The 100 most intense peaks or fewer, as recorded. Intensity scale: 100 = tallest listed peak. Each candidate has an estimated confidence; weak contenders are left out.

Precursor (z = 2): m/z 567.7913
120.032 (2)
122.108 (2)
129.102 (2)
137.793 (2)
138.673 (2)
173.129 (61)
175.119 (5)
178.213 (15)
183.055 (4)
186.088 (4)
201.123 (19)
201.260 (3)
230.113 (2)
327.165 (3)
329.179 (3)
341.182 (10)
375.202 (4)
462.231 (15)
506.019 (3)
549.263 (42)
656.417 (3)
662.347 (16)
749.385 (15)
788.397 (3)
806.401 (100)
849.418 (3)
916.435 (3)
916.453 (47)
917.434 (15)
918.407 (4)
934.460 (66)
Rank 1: SIQGSISSAER
Assignment confidence: firm
Mods: none; Calculated mass: 1133.5677 Da; Precursor mass error: +0.3 ppm; Explained intensity: 87%; Order not shown by the fragments: S1-I2, A9-E10
Assignments: 175.119 y1, 375.202 y3, 462.231 y4, 549.263 y5, 662.347 y6, 749.385 y7, 806.401 y8, 934.460 y9, 201.123 b2, 329.179 b3, 788.397 y8-18, 916.453 y9-18, 917.434 y9-17, 173.129 a2, 186.088 internal-QG

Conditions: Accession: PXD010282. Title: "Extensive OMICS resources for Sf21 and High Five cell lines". The study's record names Spodoptera frugiperda and Trichoplusia ni. Sample conditions: strain: High Five; material: cells; extract: tryptic peptides, high pH reversed-phase prefractionated; method: MaxQuant Andromeda peak list, HCD FTMS. Proteins were proteolysed with trypsin. Note that fragments of known charge are reported as if singly charged.